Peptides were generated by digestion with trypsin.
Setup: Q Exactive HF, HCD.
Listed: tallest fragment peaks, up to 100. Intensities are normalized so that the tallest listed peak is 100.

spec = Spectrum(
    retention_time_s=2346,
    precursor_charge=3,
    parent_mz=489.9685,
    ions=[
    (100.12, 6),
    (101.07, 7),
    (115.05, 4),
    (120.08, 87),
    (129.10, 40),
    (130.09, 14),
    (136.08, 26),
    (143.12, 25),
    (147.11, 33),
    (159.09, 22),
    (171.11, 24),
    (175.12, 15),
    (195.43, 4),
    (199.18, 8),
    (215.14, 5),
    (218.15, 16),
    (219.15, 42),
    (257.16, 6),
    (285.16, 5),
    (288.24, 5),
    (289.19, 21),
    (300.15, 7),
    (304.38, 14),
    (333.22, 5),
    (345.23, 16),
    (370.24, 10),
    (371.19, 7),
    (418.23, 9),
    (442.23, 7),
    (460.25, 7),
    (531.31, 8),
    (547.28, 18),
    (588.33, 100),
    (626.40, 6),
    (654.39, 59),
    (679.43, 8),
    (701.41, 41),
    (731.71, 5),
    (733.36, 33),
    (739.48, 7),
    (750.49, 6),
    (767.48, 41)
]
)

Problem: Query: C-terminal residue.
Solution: K (lysine).

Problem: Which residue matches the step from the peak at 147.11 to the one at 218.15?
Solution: The two peaks differ by 71.04; this matches alanine (A), residue mass 71.04.

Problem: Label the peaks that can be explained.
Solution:
* 115.05 = int(GG)
* 129.10 = y1-H2O
* 130.09 = y1-NH3
* 143.12 = int(AV-CO)
* 147.11 = y1
* 171.11 = int(AV)
* 218.15 = y2
* 285.16 = int(IGGG)
* 289.19 = y3
* 300.15 = int(GLE)
* 370.24 = b4
* 371.19 = int(GLEA)
* 418.23 = y4
* 531.31 = y5
* 588.33 = y6
* 626.40 = a8
* 654.39 = b8
* 701.41 = y7
* 739.48 = a9
* 767.48 = b9

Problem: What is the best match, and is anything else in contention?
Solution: KAAVIGGGLLGLEAAK
ID confidence: very strong, 99%